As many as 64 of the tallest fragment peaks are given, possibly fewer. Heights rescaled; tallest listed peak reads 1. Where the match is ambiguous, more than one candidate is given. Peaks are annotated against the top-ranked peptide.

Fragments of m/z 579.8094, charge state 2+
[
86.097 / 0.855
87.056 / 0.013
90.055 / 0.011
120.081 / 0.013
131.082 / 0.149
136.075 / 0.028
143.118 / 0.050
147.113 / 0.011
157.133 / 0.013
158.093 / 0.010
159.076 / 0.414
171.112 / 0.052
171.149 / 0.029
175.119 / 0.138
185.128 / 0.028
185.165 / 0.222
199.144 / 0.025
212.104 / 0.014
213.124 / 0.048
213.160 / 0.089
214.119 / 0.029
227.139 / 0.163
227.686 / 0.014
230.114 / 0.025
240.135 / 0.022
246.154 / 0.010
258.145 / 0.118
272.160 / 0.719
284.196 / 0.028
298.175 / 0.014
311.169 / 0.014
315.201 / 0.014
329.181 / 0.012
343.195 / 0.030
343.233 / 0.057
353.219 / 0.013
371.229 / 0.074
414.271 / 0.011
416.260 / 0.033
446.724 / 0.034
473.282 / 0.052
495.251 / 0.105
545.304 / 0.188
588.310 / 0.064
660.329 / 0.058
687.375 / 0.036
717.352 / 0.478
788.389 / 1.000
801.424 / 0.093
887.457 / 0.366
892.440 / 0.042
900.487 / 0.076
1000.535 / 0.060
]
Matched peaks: 788.389 is y7, 86.097 is immonium L/I, 272.160 is b3, 717.352 is y6, 159.076 is b2, 887.457 is y8, 185.165 is internal-LV-28, 545.304 is y4, 131.082 is a2, 175.119 is y1, 213.160 is internal-LV, 371.229 is b4, 1000.535 is y9, 660.329 is y5, 343.233 is a4, 171.112 is internal-VA, 143.118 is internal-VA-28, 416.260 is y3, 185.128 is internal-AL, 284.196 is internal-ALV, 157.133 is internal-AL-28, 353.219 is b4-18, 158.093 is y1-17
Leading candidate: SALVAGDEQLR [99%]
Monoisotopic mass: 1157.6041 Da; Precursor error: +0.2 ppm; Intensity explained: 81%; Source protein: Efflux transporter, HAE1 family, outer membrane efflux protein (MXAN_5030, Q1D2D8); Species: Myxococcus xanthus
Looks chimeric with: SAVVNVDVQAR, charge 2, m/z 579.32; its peaks: 246.154 is y2, 258.145 is b3, 473.282 is y4, 588.310 is y5, 687.375 is y6, 801.424 is y7, 900.487 is y8

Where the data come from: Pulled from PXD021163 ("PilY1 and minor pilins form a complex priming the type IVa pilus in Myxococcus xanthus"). Species of origin: Myxococcus xanthus DK 1622. For digestion, trypsin was used. Spectrometer: Q Exactive.